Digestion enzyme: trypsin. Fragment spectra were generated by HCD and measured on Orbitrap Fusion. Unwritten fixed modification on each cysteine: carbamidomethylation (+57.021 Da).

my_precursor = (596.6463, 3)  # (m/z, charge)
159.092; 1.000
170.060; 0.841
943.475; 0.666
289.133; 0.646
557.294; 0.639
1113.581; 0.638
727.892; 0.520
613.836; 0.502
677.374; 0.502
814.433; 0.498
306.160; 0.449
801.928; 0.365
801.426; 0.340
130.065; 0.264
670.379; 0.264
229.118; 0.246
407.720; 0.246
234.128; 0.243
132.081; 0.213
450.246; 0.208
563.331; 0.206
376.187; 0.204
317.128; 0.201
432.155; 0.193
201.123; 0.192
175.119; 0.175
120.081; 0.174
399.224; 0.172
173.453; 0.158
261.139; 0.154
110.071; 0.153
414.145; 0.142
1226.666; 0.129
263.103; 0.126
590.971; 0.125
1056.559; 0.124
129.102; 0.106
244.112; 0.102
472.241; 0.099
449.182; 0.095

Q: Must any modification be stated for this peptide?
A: Negative.

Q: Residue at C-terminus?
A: That is arginine (R).

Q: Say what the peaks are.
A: 110.071 imm(H) | 120.081 imm(F) | 159.092 imm(W) | 175.119 y1 | 201.123 DL-CO internal | 229.118 DL internal | 263.103 FD internal | 306.160 a2 | 376.187 FDL internal | 399.224 DLLG internal | 407.720 y6^2 | 449.182 b3 | 450.246 y3 | 472.241 y7^2 | 557.294 y9^2 | 563.331 y4 | 590.971 parent-NH3^3 | 613.836 y10^2 | 670.379 y11^2 | 677.374 y5 | 727.892 y12^2 | 801.426 y13^2 | 801.928 y13^2 M+1 | 814.433 y6 | 943.475 y7 | 1056.559 y8 | 1113.581 y9 | 1226.666 y10

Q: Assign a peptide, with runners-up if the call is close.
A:
1) WFDLLGIEHNLFQR: 99%

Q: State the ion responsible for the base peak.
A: That peak, m/z 159.092, is imm(W): the immonium ion of tryptophan.

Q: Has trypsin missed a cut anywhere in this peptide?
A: Missed sites: 0.